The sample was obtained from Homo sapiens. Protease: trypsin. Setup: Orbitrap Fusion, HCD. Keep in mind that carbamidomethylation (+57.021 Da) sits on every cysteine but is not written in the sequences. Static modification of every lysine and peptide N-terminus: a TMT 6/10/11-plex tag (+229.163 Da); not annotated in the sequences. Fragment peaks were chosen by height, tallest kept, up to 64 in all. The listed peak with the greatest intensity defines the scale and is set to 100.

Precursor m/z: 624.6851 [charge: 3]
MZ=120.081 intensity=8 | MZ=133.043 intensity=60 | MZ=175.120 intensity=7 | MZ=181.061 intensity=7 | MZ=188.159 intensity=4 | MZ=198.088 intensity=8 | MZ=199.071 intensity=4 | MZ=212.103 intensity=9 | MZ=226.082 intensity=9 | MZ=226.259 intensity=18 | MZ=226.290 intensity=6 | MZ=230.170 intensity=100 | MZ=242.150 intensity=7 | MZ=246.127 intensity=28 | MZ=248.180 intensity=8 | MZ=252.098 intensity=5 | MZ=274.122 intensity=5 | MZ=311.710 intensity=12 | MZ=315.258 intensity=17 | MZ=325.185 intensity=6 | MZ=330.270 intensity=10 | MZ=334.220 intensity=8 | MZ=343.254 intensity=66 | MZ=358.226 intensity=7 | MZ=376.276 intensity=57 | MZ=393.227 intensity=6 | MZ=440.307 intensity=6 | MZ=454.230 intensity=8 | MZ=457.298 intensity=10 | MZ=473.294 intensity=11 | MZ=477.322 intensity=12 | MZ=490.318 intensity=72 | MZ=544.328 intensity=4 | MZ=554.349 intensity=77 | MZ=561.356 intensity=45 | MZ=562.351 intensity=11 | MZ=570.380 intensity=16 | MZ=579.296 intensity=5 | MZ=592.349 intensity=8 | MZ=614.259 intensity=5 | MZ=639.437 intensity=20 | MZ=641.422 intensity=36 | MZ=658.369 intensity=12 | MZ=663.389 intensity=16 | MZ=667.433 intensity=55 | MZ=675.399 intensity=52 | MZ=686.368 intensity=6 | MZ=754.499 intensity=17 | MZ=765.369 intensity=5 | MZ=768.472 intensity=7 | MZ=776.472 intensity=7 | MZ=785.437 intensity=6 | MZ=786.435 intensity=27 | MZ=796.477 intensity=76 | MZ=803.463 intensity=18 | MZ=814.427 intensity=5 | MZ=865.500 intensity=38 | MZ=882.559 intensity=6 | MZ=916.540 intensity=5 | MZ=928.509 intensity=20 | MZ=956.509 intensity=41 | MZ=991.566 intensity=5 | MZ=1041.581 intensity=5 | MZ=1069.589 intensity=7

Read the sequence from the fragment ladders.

The neutral mass calculated from the precursor m/z 624.6851 and charge 3+ is 1871.033 Da.

Reading from the C-terminal end, the y series starts at water plus a proton (19.018):
y1 376.276: +357.258 = K(+229.16)
y2 490.318: +114.042 = N
y3 561.356: +71.038 = A
y4 675.399: +114.043 = N
y5 803.463: +128.064 = Q
y6 916.540: +113.077 = L/I
Remainder from the last y ion to MH+: 955.50 = a gap that this step does not resolve

The b-ion series, read from the N-terminus, with a start of 1.007 (one proton):
b1 343.254: +342.247 = L/I with the terminal +229.16
b2 440.307: +97.053 = P
b3 554.349: +114.042 = N
b4 667.433: +113.084 = L/I
b5 796.477: +129.044 = E
b6 956.509: +160.032 = C(+57.02)
b7 1069.589: +113.080 = L/I

Sequence matched: LPNLECIQNANK (theoretical mass 1871.034 Da). The steps do not tell L from I, so the letters chosen there are not shown by the ladders.

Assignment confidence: confident
Ion assignments:
  133.043 imm. C(cam)
  212.103 int. PN
  230.170 cleaved tag
  242.150 int. IQ
  246.127 int. CI-CO
  274.122 int. CI
  315.258 a1
  325.185 int. PNL
  343.254 b1
  376.276 y1
  440.307 b2
  454.230 int. PNLE
  473.294 y2-NH3
  490.318 y2
  544.328 y3-NH3
  554.349 b3
  561.356 y3
  614.259 int. PNLEC
  639.437 a4
  658.369 y4-NH3
  667.433 b4
  675.399 y4
  786.435 y5-NH3
  796.477 b5
  803.463 y5
  916.540 y6
  928.509 a6
  956.509 b6
  1069.589 b7